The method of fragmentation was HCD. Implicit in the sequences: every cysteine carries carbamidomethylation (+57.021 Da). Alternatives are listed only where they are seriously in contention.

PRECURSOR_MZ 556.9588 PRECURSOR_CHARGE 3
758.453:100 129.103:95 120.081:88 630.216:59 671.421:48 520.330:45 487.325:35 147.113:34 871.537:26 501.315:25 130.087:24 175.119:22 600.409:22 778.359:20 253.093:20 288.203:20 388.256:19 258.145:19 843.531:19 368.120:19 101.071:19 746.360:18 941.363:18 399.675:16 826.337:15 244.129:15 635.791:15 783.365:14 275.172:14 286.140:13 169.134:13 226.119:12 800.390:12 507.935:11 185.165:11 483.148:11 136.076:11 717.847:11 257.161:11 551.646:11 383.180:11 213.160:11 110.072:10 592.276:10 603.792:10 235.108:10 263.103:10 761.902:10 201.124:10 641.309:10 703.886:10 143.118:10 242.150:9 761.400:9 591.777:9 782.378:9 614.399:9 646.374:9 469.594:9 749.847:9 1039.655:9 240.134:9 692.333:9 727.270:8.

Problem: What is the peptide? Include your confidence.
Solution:
- FDDHDPVDKIVLQK, very strong, 99%

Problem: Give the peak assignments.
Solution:
101.071 imm(Q)
110.072 imm(H)
120.081 imm(F)
129.103 y1-H2O
130.087 y1-NH3
147.113 y1
185.165 IV-CO internal
213.160 IV internal
235.108 a2
242.150 LQ internal
244.129 DK internal
253.093 DH internal
257.161 y2-H2O
258.145 y2-NH3
263.103 b2
275.172 y2
368.120 DDH internal
388.256 y3
469.594 y12 3+
483.148 DDHD internal
487.325 y4
507.935 y13 3+
520.330 y9 2+
591.777 b10 2+
592.276 b10 2+ M+1
600.409 y5
630.216 b5
641.309 b11 2+
646.374 y11 2+
703.886 y12 2+
727.270 b6
761.400 y13 2+
761.902 y13 2+ M+1
826.337 b7
843.531 y7
941.363 b8
1039.655 y9
Likely co-fragmented peptide: QATKDAGQISGLNVLR [z=3] - y1 175.119, y2 288.203, y4 501.315, y5 614.399, y6 671.421, y7 758.453, b8 800.390, y8 871.537